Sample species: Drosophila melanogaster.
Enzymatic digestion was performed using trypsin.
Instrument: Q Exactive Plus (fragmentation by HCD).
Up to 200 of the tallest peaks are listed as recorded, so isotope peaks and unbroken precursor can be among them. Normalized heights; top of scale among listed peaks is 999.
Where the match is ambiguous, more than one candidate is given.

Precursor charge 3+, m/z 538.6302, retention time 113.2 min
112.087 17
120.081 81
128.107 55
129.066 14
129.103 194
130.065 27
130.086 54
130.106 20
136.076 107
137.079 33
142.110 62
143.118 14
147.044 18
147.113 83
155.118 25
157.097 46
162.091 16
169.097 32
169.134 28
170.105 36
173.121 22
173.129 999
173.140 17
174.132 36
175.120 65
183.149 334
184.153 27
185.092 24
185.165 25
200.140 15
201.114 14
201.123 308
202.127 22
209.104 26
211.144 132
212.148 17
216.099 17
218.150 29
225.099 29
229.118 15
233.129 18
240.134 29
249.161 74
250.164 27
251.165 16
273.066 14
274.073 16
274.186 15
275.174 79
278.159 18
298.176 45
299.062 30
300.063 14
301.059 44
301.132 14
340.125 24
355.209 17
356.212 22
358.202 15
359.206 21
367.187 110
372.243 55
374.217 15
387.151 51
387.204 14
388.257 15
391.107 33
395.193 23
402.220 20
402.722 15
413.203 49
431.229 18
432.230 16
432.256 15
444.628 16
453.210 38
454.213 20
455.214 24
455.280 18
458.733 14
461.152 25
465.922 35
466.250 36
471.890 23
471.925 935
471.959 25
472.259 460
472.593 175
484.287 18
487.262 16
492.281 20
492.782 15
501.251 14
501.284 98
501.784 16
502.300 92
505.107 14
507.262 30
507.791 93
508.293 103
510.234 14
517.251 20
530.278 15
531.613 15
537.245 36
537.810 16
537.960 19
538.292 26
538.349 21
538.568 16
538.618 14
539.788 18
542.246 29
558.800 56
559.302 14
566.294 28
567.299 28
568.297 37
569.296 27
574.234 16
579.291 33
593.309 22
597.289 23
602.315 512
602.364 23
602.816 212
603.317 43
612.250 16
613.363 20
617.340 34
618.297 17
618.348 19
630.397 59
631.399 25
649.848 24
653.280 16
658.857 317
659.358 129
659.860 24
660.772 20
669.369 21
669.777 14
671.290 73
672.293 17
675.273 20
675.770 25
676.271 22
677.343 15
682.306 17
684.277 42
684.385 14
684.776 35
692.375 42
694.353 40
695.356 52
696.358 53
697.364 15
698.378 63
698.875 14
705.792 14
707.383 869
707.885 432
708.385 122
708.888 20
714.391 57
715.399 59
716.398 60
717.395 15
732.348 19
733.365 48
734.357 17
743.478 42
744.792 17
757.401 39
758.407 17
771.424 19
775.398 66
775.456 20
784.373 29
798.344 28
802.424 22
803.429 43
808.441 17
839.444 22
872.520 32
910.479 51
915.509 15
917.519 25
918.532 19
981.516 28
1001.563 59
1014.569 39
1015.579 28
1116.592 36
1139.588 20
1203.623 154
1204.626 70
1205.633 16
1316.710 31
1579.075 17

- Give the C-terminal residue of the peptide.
  Lysine (K)

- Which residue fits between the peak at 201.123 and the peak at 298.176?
  Difference 97.053, in line with proline (P) (residue mass 97.053).

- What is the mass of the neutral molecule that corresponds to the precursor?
  Result 1612.869 Da; calc: (m/z − 1.00728) × 3.

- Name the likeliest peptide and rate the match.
    TVPLSDEEIKNLGAK | high, 99%

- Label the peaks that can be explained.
  147.113 (y1+), 218.150 (y2+), 275.174 (y3+), 388.257 (y4+), 502.300 (y5+), 630.397 (y6+), 743.478 (y7+), 372.243 (y7++), 872.520 (y8+), 1001.563 (y9+), 501.284 (y9++), 1116.592 (y10+), 558.800 (y10++), 1203.623 (y11+), 602.315 (y11++), 1316.710 (y12+), 658.857 (y12++), 707.383 (y13++), 471.925 (y13+++), 201.123 (b2+), 298.176 (b3+), 129.103 (y1-H2O+), 130.086 (y1-NH3+), 200.140 (y2-H2O+), 613.363 (y6-NH3+), 492.281 (y9-H2O++), 593.309 (y11-H2O++), 649.848 (y12-H2O++), 698.378 (y13-H2O++), 173.129 (a2+), 129.066 (internal GA), 183.149 (internal PL-CO), 211.144 (internal PL), 413.203 (internal PLSD), 461.152 (internal SDEE), 542.246 (internal PLSDE), 671.290 (internal PLSDEE), 130.106 (y1-H2O+ isotope), 174.132 (a2+ isotope), 184.153 (internal PL-CO isotope), 202.127 (b2+ isotope), 212.148 (internal PL isotope), 472.259 (y13+++ isotope), 472.593 (y13+++ 2nd isotope), 492.782 (y9-H2O++ isotope), 501.784 (y9++ isotope), 559.302 (y10++ isotope), 602.816 (y11++ isotope), 603.317 (y11++ 2nd isotope), 631.399 (y6+ isotope), 659.358 (y12++ isotope), 659.860 (y12++ 2nd isotope), 672.293 (internal PLSDEE isotope), 698.875 (y13-H2O++ isotope), 707.885 (y13++ isotope), 708.385 (y13++ 2nd isotope), 708.888 (y13++ 3rd isotope), 1204.626 (y11+ isotope), 1205.633 (y11+ 2nd isotope)